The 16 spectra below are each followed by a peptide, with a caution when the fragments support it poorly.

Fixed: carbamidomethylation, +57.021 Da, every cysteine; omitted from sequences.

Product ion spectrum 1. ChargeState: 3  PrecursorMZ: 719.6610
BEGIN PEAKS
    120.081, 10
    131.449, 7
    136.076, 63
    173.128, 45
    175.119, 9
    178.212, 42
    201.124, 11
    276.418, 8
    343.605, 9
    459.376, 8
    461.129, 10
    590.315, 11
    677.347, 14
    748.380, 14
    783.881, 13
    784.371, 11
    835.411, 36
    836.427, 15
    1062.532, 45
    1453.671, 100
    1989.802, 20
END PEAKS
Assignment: SLYYENEM[+15.9949]LYSASSGGELK - 0.90
Calculated mass: 2155.9620 Da | Precursor error: -0.4 ppm | Stretches of unproven order: S1-L2, Y3-Y10, S14-K19
Peak labels:
590.315 y6
677.347 y7
748.380 y8
835.411 y9
201.124 b2
173.128 a2
136.076 imm(Y)

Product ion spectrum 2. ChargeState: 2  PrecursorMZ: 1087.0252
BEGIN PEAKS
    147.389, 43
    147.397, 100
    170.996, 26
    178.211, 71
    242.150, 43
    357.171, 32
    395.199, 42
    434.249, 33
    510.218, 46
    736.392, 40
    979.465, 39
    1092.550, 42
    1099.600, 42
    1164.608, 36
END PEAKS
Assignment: LQGYGFESQAINEIIDM[+15.9949]TK - 0.90
Calculated mass: 2172.0409 Da | Precursor error: -2.3 ppm | Stretches of unproven order: L1-Q2, G3-A10, N12-E13, M17-K19
Peak labels:
395.199 y3
510.218 y4
736.392 y6
979.465 y8
1092.550 y9
242.150 b2
1099.600 y10-CH4SO

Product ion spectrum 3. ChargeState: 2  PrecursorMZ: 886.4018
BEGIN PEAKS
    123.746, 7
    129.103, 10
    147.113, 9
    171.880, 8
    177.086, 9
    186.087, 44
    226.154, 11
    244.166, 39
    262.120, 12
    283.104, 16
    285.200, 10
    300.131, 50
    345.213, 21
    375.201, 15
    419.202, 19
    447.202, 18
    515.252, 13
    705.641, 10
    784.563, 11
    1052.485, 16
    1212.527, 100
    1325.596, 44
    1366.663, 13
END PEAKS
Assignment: GQNFICDDYTNVTPK - 0.99
Calculated mass: 1770.7883 Da | Precursor error: +0.4 ppm | Stretches of unproven order: G1-Q2, D7-V12
Peak labels:
147.113 y1
244.166 y2
345.213 y3
1052.485 y9
1212.527 y10
1325.596 y11
186.087 b2
300.131 b3
447.202 b4
129.103 y1-H2O
226.154 y2-H2O
283.104 b3-NH3
419.202 a4
262.120 int(NF)
375.201 int(NFI)

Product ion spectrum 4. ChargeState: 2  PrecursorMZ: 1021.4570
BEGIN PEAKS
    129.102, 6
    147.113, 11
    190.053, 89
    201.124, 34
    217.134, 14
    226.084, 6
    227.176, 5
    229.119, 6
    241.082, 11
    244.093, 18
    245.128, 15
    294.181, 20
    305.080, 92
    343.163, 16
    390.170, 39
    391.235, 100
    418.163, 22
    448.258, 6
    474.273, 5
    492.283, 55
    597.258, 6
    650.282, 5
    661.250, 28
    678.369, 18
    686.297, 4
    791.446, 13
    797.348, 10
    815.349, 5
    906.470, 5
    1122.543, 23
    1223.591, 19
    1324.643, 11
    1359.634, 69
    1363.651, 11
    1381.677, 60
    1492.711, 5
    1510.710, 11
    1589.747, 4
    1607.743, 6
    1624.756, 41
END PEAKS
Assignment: [+42.0106]-M[+15.9949]DINEGTTTDDLWTPFK - 0.99
Calculated mass: 2040.8986 Da | Precursor error: +0.4 ppm | Stretches of unproven order: T9-D10
Peak labels:
147.113 y1
294.181 y2
391.235 y3
492.283 y4
678.369 y5
791.446 y6
906.470 y7
1122.543 y9
1223.591 y10
1324.643 y11
1381.677 y12
1510.710 y13
1624.756 y14
190.053 b1
305.080 b2
418.163 b3
661.250 b5
129.102 y1-H2O
474.273 y4-H2O
1363.651 y12-H2O
1492.711 y13-H2O
241.082 b2-CH4SO
390.170 a3
201.124 int(DI-CO)
217.134 int(PF-CO)
226.084 int(NE-H2O)
229.119 int(DI)
244.093 int(NE)
245.128 int(PF)
343.163 int(DIN)

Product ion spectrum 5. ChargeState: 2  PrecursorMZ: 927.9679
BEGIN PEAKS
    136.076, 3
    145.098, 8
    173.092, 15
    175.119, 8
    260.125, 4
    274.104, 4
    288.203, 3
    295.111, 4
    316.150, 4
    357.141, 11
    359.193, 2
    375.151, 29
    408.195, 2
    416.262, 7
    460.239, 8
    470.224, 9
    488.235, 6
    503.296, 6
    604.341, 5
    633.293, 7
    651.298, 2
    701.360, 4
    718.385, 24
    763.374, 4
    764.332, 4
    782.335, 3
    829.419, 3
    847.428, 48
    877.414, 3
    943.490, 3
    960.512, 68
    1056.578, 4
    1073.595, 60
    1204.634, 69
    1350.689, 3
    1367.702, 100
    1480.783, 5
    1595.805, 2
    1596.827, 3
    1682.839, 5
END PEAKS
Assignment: TASDIYMLLENTSGALR - 0.99
Calculated mass: 1853.9193 Da | Precursor error: +1.0 ppm | Stretches of unproven order: T1-A2, G14-A15
Peak labels:
175.119 y1
288.203 y2
416.262 y4
503.296 y5
604.341 y6
718.385 y7
847.428 y8
960.512 y9
1073.595 y10
1204.634 y11
1367.702 y12
1480.783 y13
1595.805 y14
1682.839 y15
173.092 b2
260.125 b3
375.151 b4
488.235 b5
651.298 b6
782.335 b7
701.360 y7-NH3
829.419 y8-H2O
943.490 y9-NH3
1056.578 y10-NH3
357.141 b4-H2O
470.224 b5-H2O
633.293 b6-H2O
764.332 b7-H2O
877.414 b8-H2O
145.098 a2
460.239 a5
274.104 int(ASD)
295.111 int(YM)
316.150 int(SDI)
408.195 int(IYM)
136.076 imm(Y)

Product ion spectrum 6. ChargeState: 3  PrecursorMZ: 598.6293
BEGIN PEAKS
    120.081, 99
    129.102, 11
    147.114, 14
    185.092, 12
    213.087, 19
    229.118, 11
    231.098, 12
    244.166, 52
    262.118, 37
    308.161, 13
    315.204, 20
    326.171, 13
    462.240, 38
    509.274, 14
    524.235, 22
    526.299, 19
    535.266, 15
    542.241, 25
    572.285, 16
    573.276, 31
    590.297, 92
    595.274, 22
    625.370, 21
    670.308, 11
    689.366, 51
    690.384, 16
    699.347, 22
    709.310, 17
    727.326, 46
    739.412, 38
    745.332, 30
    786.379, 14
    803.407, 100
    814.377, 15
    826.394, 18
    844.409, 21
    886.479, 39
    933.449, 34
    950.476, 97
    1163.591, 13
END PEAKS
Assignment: ETIDTAGGVFNVQM[+15.9949]APK - 0.99
Calculated mass: 1792.8666 Da | Precursor error: -0.3 ppm | Stretches of unproven order: E1-T2, I3-A6
Peak labels:
147.114 y1
244.166 y2
315.204 y3
462.240 y4
590.297 y5
689.366 y6
803.407 y7
950.476 y8
1163.591 y11
231.098 b2
745.332 b8
844.409 b9
129.102 y1-H2O
526.299 y5-CH4SO
573.276 y5-NH3
625.370 y6-CH4SO
739.412 y7-CH4SO
786.379 y7-NH3
886.479 y8-CH4SO
933.449 y8-NH3
213.087 b2-H2O
326.171 b3-H2O
542.241 b5-H2O
670.308 b7-H2O
727.326 b8-H2O
826.394 b9-H2O
229.118 int(ID)
262.118 int(FN)
120.081 imm(F)

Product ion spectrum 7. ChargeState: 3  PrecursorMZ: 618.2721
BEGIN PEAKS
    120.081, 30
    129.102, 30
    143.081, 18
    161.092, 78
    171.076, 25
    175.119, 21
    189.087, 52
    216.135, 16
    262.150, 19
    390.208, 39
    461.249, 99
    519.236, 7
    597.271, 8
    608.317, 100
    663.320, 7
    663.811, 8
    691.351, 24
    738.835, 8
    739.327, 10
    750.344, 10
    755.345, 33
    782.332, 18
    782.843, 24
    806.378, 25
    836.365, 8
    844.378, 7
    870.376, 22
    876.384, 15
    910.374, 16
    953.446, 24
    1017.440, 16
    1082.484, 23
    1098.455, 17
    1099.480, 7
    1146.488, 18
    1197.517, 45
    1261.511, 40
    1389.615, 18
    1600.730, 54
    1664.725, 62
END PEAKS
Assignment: TSTSSKDEFDM[+15.9949]FAQSR - 0.99
Calculated mass: 1851.7945 Da | Precursor error: -0.0 ppm | Stretches of unproven order: none
Peak labels:
175.119 y1
262.150 y2
390.208 y3
461.249 y4
608.317 y5
755.345 y6
870.376 y7
1017.440 y8
1146.488 y9
1261.511 y10
1389.615 y11
738.835 y12^2
782.332 y13^2
1664.725 y14
876.384 y15^2
189.087 b2
836.365 b8
1098.455 b10
691.351 y6-CH4SO
806.378 y7-CH4SO
953.446 y8-CH4SO
1082.484 y9-CH4SO
1197.517 y10-CH4SO
750.344 y13-CH4SO^2
1600.730 y14-CH4SO
844.378 y15-CH4SO^2
171.076 b2-H2O
161.092 a2
216.135 int(SK)
120.081 imm(F)

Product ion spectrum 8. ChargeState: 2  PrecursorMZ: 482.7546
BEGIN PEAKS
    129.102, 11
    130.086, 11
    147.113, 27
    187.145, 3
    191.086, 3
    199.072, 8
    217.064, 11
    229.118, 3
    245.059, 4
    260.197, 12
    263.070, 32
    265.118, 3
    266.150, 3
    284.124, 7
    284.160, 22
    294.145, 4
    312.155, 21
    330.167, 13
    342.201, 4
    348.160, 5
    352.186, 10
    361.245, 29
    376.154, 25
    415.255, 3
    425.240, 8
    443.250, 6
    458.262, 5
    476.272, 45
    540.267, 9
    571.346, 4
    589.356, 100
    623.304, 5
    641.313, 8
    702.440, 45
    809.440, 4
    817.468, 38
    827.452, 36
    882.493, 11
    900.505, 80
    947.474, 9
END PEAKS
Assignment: M[+15.9949]DILDTLK - 0.98
Calculated mass: 963.4947 Da | Precursor error: -0.0 ppm | Stretches of unproven order: none
Peak labels:
147.113 y1
260.197 y2
361.245 y3
476.272 y4
589.356 y5
702.440 y6
817.468 y7
263.070 b2
376.154 b3
129.102 y1-H2O
130.086 y1-NH3
458.262 y4-H2O
571.346 y5-H2O
199.072 b2-CH4SO
245.059 b2-H2O
312.155 b3-CH4SO
425.240 b4-CH4SO
540.267 b5-CH4SO
641.313 b6-CH4SO
348.160 a3
229.118 int(DI)
330.167 int(LDT)
342.201 int(DIL)
443.250 int(ILDT)

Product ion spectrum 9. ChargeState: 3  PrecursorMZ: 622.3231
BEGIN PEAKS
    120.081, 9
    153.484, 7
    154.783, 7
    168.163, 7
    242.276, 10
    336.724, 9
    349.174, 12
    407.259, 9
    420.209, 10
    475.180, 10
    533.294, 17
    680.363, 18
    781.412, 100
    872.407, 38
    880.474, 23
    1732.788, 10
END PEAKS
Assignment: VSGAEEIADLVTFLASDK - 0.90
Calculated mass: 1863.9466 Da | Precursor error: +0.5 ppm | Stretches of unproven order: V1-D9, S16-K18
Peak labels:
349.174 y3
420.209 y4
533.294 y5
680.363 y6
781.412 y7
880.474 y8
872.407 b9
120.081 imm(F)

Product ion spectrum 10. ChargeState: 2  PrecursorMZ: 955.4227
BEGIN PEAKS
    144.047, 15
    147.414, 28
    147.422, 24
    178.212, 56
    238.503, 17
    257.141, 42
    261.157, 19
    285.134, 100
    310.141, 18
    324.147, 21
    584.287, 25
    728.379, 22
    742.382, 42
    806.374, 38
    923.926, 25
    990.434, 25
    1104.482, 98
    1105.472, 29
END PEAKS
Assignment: HFGLENEYNPETM[+15.9949]ANK - 0.90
Calculated mass: 1908.8312 Da | Precursor error: -0.2 ppm | Stretches of unproven order: H1-F2, G3-E5, N6-Y8, P10-A14, N15-K16
Peak labels:
261.157 y2
806.374 y7
285.134 b2
584.287 b5
990.434 b8
1104.482 b9
324.147 b3-H2O
257.141 a2

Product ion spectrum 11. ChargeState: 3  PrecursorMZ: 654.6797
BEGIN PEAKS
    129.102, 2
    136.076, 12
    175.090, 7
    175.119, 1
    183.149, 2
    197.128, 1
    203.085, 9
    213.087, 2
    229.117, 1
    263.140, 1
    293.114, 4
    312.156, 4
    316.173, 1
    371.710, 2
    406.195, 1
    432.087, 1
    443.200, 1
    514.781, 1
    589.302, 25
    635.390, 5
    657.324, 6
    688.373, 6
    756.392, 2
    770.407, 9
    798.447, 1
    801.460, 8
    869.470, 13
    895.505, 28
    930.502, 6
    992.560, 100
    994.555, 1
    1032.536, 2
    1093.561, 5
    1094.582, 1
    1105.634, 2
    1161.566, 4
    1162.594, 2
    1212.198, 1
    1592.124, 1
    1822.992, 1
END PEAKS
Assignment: LKGDQDIVYELVPDVMK - 0.90
Calculated mass: 1961.0180 Da | Precursor error: -0.4 ppm | Stretches of unproven order: L1-D6, P13-K17
Peak labels:
589.302 y5
688.373 y6
801.460 y7
930.502 y8
1093.561 y9
657.324 b6
770.407 b7
869.470 b8
1032.536 b9
1161.566 b10
129.102 y1-H2O
263.140 b5-NH3^2
312.156 int(VPD)
406.195 int(YEL)
443.200 int(PDVM)
136.076 imm(Y)

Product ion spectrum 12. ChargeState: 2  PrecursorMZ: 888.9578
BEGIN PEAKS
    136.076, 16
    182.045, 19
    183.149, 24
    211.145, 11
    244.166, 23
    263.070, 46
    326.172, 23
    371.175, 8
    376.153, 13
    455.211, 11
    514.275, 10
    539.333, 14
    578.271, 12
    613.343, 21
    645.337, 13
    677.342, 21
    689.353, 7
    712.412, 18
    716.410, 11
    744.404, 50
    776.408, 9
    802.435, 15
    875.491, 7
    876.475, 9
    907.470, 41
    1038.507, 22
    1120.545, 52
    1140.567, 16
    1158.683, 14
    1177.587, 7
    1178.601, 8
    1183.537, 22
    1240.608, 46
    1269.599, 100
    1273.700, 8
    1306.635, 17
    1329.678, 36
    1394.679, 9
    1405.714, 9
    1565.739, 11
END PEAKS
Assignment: DM[+15.9949]LQDPIVSEYLIPK - 0.90
Calculated mass: 1775.9015 Da | Precursor error: -0.3 ppm | Stretches of unproven order: D1-M2, P6-I13, P14-K15
Peak labels:
244.166 y2
1158.683 y10
1273.700 y11
263.070 b2
376.153 b3
136.076 imm(Y)

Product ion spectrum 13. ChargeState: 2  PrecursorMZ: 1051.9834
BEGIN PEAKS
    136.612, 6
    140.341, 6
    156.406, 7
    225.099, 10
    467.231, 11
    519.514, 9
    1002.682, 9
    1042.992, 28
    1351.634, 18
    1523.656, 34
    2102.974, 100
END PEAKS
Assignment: HSELLGDVTECDKDDITR - 0.60
Peak labels:
1351.634 y11
1523.656 y13
225.099 b2
467.231 b4
1042.992 precursor-H2O^2
2102.974 precursor

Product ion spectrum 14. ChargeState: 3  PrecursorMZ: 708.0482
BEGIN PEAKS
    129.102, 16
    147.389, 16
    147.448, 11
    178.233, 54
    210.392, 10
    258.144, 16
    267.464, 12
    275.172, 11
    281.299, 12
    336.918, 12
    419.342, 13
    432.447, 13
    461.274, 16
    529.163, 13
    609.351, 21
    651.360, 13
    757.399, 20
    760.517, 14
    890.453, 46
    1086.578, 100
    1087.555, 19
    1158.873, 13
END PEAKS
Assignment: KPFVHPDSKPVDSNISVQK - 0.90
Calculated mass: 2121.1219 Da | Precursor error: +0.4 ppm | Stretches of unproven order: K1-H5, P6-D7, S8-K9, P10-V11, D12-I15, S16-V17, Q18-K19
Peak labels:
275.172 y2
461.274 y4
890.453 y8
1086.578 y10
651.360 y12^2
757.399 y14^2
609.351 b5
129.102 y1-H2O
258.144 y2-NH3

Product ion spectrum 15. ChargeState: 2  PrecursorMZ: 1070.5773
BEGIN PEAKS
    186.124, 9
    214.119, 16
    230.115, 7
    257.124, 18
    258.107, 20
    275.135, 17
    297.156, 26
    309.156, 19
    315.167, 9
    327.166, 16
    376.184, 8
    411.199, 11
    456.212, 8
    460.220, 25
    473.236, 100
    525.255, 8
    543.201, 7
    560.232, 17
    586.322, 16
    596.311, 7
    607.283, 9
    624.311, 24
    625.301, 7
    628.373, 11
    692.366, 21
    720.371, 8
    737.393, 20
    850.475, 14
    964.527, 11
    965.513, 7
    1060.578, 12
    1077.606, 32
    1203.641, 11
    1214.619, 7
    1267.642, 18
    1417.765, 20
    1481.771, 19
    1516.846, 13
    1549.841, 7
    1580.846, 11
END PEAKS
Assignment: NVTYLPQGQNVLLNLPTQQ - 0.90
Calculated mass: 2139.1324 Da | Precursor error: +3.6 ppm | Stretches of unproven order: N1-V2, Y4-L5, P6-V11, L12-N14
Peak labels:
275.135 y2
376.184 y3
473.236 y4
586.322 y5
1549.841 y14
214.119 b2
315.167 b3
1214.619 b11
257.124 y2-H2O
258.107 y2-NH3
456.212 y4-NH3
297.156 b3-H2O
460.220 b4-H2O
186.124 a2
230.115 int(TQ)
309.156 int(PTQ-H2O)
327.166 int(PTQ)
411.199 int(PQGQ)
624.311 int(PQGQNV)

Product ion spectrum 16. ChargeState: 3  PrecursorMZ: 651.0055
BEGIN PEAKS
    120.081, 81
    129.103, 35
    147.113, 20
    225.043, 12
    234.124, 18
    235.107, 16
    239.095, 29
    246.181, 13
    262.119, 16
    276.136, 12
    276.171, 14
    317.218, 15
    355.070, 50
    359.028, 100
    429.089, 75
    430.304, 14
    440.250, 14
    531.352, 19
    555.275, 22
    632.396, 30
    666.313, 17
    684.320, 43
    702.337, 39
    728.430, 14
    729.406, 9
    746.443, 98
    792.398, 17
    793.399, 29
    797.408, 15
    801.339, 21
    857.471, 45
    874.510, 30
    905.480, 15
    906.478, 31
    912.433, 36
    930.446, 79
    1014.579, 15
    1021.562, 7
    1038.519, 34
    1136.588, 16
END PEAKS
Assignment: ESKIDEIDFQNTTLAVK - 0.99
Calculated mass: 1949.9946 Da | Precursor error: +0.0 ppm | Stretches of unproven order: E1-E6
Peak labels:
147.113 y1
246.181 y2
317.218 y3
430.304 y4
531.352 y5
632.396 y6
746.443 y7
874.510 y8
1021.562 y9
1136.588 y10
702.337 b6
930.446 b8
129.103 y1-H2O
728.430 y7-H2O
729.406 y7-NH3
857.471 y8-NH3
440.250 b4-H2O
555.275 b5-H2O
684.320 b6-H2O
797.408 b7-H2O
912.433 b8-H2O
276.136 int(FQ)
120.081 imm(F)

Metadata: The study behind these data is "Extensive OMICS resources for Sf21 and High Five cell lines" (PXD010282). Species listed for the study: Spodoptera frugiperda and Trichoplusia ni. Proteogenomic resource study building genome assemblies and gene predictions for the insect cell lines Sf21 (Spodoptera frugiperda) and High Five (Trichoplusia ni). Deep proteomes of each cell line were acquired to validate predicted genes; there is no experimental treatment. The proteins had been digested by trypsin. Charge deconvolution was applied to those fragments whose charge was readable.